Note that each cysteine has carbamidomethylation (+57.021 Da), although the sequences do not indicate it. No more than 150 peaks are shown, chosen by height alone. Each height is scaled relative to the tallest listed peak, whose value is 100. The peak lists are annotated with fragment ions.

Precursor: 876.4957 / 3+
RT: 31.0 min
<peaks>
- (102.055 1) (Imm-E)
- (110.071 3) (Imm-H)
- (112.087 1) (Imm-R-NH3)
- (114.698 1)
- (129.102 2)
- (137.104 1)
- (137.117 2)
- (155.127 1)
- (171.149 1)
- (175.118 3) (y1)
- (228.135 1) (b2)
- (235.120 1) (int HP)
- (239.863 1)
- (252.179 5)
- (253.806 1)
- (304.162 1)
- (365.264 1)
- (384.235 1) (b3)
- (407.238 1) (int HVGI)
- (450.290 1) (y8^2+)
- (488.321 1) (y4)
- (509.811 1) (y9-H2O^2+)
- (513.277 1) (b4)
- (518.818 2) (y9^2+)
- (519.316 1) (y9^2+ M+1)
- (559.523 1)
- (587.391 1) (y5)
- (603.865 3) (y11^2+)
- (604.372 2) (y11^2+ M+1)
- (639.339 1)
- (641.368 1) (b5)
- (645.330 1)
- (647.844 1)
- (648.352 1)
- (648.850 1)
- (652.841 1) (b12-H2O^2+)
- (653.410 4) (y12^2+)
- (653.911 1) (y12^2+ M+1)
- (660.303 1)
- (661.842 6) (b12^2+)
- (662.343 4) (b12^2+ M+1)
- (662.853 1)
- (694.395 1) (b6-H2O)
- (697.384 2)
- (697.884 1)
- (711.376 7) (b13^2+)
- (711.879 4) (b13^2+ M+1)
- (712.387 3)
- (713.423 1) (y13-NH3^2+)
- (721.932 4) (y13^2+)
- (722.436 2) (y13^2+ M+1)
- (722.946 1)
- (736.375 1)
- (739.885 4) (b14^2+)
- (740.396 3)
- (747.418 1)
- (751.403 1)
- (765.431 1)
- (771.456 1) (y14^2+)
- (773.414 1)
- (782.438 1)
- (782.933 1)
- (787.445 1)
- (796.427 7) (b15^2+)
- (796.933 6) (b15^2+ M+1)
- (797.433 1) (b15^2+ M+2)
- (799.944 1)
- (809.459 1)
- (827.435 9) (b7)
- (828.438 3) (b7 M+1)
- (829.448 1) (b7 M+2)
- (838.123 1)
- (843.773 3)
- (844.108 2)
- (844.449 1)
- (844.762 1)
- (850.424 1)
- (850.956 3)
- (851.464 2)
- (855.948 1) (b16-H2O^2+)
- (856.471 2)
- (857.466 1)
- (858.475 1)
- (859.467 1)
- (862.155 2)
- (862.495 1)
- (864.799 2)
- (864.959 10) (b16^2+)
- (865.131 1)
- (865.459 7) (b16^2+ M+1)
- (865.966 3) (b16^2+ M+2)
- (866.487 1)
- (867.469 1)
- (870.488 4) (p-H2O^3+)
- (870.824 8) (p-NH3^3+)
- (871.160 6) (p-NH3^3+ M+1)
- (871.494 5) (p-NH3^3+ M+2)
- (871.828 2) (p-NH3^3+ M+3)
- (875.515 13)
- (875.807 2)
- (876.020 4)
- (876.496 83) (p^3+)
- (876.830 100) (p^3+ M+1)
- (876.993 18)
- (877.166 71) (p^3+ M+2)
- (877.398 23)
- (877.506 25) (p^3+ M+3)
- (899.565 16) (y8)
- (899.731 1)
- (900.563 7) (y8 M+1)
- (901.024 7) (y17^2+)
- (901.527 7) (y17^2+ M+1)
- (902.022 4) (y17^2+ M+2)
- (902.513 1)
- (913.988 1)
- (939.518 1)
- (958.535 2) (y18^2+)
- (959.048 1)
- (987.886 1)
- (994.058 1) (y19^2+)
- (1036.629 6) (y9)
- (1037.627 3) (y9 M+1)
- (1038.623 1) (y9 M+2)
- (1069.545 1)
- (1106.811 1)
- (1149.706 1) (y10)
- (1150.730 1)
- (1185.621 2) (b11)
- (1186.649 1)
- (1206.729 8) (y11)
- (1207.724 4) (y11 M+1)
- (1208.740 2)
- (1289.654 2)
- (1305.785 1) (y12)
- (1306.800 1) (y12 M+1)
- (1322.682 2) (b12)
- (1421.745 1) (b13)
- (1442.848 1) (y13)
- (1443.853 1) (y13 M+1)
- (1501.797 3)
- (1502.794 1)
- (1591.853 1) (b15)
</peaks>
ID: VQREKAN(+0.98)GTTVHVGIHPSKVVITR [0.99]
Modifications: deamidation on N7
Chemical formula: C114H195N37O34
Precursor neutral mass: 2626.465 Da

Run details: Species sampled: Homo sapiens. The peptides result from digestion with trypsin. The method of fragmentation was HCD.